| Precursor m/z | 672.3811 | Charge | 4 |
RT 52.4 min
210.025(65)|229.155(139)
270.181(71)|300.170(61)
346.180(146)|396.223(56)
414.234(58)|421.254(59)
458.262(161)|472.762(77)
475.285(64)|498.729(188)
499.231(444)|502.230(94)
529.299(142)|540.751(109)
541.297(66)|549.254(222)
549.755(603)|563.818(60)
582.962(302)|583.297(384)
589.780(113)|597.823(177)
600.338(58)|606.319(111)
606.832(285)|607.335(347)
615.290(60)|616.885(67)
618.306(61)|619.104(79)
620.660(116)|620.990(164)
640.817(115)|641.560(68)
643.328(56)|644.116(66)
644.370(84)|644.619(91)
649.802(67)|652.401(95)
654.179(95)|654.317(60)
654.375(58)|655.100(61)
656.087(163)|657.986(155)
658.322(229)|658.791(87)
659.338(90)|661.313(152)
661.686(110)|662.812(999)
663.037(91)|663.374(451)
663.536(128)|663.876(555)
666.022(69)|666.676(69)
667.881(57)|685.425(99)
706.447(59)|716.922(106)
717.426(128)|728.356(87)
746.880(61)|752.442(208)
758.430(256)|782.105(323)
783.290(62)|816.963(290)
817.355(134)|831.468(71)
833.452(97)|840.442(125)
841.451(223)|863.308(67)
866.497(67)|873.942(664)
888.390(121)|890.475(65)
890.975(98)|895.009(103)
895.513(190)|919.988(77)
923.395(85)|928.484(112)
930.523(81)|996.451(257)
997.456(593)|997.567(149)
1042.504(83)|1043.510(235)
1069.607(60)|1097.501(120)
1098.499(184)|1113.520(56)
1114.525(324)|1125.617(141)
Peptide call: [+42.0106]-ATKAGVEKAGVEAEAPQVHRIRITL
Confidence in the match: moderate, 80%
Competing matches: ATK[+42.0106]AGVEKAGVEAEAPQVHRIRITL [very low, 15%]
Protein's organism: Chlamydomonas reinhardtii | Measured neutral mass: 2685.495 Da
Peak labels (first sequence):
mz,ion
300.170,b9+++
396.223,b4-H2O
414.234,b4
616.885,y10++
644.116,y24++++
644.370,y24++++ isotope
644.619,y24++++ 2nd isotope
652.401,y11++
667.881,precursor-H2O++++
716.922,y12++
717.426,y12++ isotope
752.442,y13++
758.430,y21+++
782.105,y22+++
816.963,y14++
840.442,b17++
866.497,y15++
895.009,y16++
895.513,y16++ isotope
930.523,y17++

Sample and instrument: Sample source (organism): Chlamydomonas reinhardtii. The sample: run type: fraction series; strain: UTEX 90; material: whole-cell native extract; treatment: DSSO crosslinking (0.5 mM, 1 hour); extract: size exclusion chromatography fraction of native extract; fraction: SEC fraction 15. Protease for the digest: chymotrypsin. Peptides were fragmented with CID and the spectra were recorded on Orbitrap Fusion Lumos.